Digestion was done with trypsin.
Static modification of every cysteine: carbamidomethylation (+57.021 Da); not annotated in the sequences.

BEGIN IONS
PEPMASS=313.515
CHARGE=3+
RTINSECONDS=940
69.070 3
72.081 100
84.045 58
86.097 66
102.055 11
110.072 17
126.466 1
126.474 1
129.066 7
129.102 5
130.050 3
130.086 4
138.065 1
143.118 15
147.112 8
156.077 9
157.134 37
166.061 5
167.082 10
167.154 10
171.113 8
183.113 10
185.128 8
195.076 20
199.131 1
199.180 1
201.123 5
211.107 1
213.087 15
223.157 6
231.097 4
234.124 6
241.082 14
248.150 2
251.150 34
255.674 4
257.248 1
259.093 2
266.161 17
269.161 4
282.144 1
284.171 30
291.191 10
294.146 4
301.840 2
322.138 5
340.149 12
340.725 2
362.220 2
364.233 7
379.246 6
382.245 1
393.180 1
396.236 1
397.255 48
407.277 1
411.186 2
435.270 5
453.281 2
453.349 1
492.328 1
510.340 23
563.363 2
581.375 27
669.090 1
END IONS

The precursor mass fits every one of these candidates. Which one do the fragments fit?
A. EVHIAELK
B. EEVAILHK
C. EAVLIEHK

Candidate B: EEVAILHK.

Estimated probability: 99%
Fragment ions: 147.112 y1, 284.171 y2, 397.255 y3, 199.131 y3++, 510.340 y4, 255.674 y4++, 581.375 y5, 291.191 y5++, 340.725 y6++, 259.093 b2, 129.102 y1-H2O, 130.086 y1-NH3, 266.161 y2-H2O, 379.246 y3-H2O, 492.328 y4-H2O, 396.236 y7-H2O++, 241.082 b2-H2O, 340.149 b3-H2O, 411.186 b4-H2O, 102.055 a1, 231.097 a2, 143.118 internal VA-CO, 157.134 internal AI-CO, 171.113 internal VA, 185.128 internal AI, 223.157 internal LH-CO, 251.150 internal LH, 364.233 internal ILH, 435.270 internal AILH, 72.081 imm V, 84.045 imm E-H2O, 86.097 imm L/I, 110.072 imm H